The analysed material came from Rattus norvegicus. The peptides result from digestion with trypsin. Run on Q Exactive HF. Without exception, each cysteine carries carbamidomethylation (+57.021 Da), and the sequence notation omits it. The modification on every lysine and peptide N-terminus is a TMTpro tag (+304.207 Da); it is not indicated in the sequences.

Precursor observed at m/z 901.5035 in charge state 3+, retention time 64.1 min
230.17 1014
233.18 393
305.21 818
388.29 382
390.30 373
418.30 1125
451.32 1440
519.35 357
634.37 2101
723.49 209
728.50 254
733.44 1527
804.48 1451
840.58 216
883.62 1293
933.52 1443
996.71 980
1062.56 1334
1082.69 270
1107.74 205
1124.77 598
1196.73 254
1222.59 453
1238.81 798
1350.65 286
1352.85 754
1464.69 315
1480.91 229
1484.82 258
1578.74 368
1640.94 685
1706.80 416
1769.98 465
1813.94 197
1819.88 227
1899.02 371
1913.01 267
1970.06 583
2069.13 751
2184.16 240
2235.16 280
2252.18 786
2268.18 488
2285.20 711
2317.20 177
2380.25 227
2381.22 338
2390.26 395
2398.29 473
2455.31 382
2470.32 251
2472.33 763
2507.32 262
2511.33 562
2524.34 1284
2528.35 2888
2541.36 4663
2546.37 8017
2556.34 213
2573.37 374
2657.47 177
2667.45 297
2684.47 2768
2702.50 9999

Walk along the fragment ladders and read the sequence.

Taking the precursor at m/z 901.5035 with its charge of 3+, we get a neutral mass of 2701.489 Da.

We read the y series from the C-terminus, starting from water plus a proton (19.018):
y1 451.32: +432.30 = K(+304.21)
y2 883.62: +432.30 = K(+304.21)
y3 996.71: +113.09 = L/I
y4 1124.77: +128.06 = Q
y5 1238.81: +114.04 = N
y6 1352.85: +114.04 = N
y7 1480.91: +128.06 = Q
y8 1640.94: +160.03 = C(+57.02)
y9 1769.98: +129.04 = E
y10 1899.02: +129.04 = E
y11 1970.06: +71.04 = A
y12 2069.13: +99.07 = V
y13 2184.16: +115.03 = D
y14 2285.20: +101.04 = T
Gap between the last y ion and the whole peptide (MH+): 417.30 = L/I with the terminal +304.21

b series, N-terminal end first, starting from the mass of a proton (1.007):
b1 418.30: +417.29 = L/I with the terminal +304.21
b2 519.35: +101.05 = T
b3 634.37: +115.02 = D
b4 733.44: +99.07 = V
b5 804.48: +71.04 = A
b6 933.52: +129.04 = E
b7 1062.56: +129.04 = E
b8 1222.59: +160.03 = C(+57.02)
b9 1350.65: +128.06 = Q
b10 1464.69: +114.04 = N
b11 1578.74: +114.05 = N
b12 1706.80: +128.06 = Q
b13 1819.88: +113.08 = L/I
b14 2252.18: +432.30 = K(+304.21)
Difference between MH+ less water and the last b ion: 432.31 = K(+304.21)

Matched to LTDVAEECQNNQLKK, 2701.489 Da calc. These steps cannot tell L from I.

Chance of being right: 0.99
Annotation:
intact tag	305.21
a(1)+	390.30
b(1)+	418.30
y(1)+	451.32
b(2)+	519.35
b(3)+	634.37
b(4)+	733.44
b(5)+	804.48
y(2)+	883.62
b(6)+	933.52
y(3)+	996.71
b(7)+	1062.56
y(4)-NH3+	1107.74
y(4)+	1124.77
b(8)+	1222.59
y(5)+	1238.81
b(9)+	1350.65
y(6)+	1352.85
b(10)+	1464.69
y(7)+	1480.91
b(11)+	1578.74
y(8)+	1640.94
b(12)+	1706.80
y(9)+	1769.98
b(13)+	1819.88
y(10)+	1899.02
y(11)+	1970.06
y(12)+	2069.13
y(13)+	2184.16
b(14)-NH3+	2235.16
b(14)+	2252.18
y(14)-NH3+	2268.18
y(14)+	2285.20
parent+	2702.50